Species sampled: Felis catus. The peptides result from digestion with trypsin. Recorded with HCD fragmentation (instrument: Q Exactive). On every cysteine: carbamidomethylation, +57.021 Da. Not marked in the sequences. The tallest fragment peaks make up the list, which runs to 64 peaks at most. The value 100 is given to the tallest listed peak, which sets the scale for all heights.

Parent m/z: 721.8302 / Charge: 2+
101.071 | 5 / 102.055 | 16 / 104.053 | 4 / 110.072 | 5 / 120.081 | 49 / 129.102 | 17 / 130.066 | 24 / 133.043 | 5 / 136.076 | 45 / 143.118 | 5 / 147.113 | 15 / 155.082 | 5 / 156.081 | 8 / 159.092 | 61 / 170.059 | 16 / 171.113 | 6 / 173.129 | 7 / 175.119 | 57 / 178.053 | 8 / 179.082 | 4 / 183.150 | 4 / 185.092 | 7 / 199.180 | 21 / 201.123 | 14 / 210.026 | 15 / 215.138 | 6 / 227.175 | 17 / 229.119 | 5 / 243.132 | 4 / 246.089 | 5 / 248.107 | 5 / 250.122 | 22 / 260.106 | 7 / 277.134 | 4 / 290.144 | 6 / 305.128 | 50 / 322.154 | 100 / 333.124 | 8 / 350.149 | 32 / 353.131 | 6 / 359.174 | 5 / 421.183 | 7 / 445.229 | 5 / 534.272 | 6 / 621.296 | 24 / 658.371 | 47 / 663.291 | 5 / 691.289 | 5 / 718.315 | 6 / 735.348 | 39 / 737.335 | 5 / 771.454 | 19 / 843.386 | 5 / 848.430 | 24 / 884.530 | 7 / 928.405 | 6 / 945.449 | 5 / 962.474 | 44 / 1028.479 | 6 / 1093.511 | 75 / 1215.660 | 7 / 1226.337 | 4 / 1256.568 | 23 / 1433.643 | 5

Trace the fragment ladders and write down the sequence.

The precursor has m/z 721.8302 and charge 2+, which gives a neutral mass of 1441.646 Da.

y ladder, starting at 19.018 for water plus a proton, read from the C-terminus:
y1 175.119: +156.101 = R
y2 290.144: +115.025 = D
y3 421.183: +131.039 = M
y4 534.272: +113.089 = L/I
y5 621.296: +87.024 = S
y6 735.348: +114.052 = N
y7 848.430: +113.082 = L/I
y8 962.474: +114.044 = N
y9 1093.511: +131.037 = M
y10 1256.568: +163.057 = Y
Delta mass, final y ion to intact peptide (MH+): 186.09 = W

Peptide matched to the spectrum: WYMNLNSLMDR, computed mass 1441.648 Da. The masses do not tell L from I, so that choice is not read from the ladders.

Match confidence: very strong
Peak annotations: 104.053 imm. M | 136.076 imm. Y | 159.092 imm. W | 173.129 int SL-CO | 175.119 y1 | 201.123 int SL | 246.089 int MN | 290.144 y2 | 322.154 a2 | 350.149 b2 | 359.174 y6-H2O^2 | 421.183 y3 | 534.272 y4 | 621.296 y5 | 691.289 b5-NH3 | 718.315 y6-NH3 | 735.348 y6 | 848.430 y7 | 945.449 y8-NH3 | 962.474 y8 | 1093.511 y9 | 1256.568 y10